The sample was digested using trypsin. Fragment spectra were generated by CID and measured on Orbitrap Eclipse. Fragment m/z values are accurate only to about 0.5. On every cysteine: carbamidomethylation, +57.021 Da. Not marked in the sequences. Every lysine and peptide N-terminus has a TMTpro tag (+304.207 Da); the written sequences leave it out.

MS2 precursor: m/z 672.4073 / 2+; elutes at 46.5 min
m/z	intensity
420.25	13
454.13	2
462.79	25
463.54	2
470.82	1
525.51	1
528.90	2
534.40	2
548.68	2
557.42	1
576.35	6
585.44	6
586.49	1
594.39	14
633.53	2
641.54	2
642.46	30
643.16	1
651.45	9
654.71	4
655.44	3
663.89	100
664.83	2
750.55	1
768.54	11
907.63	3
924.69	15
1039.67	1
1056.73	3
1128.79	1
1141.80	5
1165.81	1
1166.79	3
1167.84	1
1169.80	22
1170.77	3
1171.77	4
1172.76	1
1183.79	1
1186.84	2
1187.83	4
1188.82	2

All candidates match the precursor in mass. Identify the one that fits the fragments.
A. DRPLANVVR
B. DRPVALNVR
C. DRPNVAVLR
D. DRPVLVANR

The answer is DRPNVAVLR, option C. Matched b and y fragment ions: 7 for A, 7 for B, 10 for C and 7 for D.

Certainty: very strong, 98%
Ion assignments: [(420.25, "b1"), (462.79, "y8++"), (528.90, "b7++"), (576.35, "b2"), (585.44, "b8++"), (655.44, "b3-H2O"), (663.89, "p-H2O++"), (768.54, "y7"), (907.63, "y8-NH3"), (924.69, "y8"), (1056.73, "b7"), (1141.80, "a8"), (1169.80, "b8"), (1170.77, "b8 M+1")]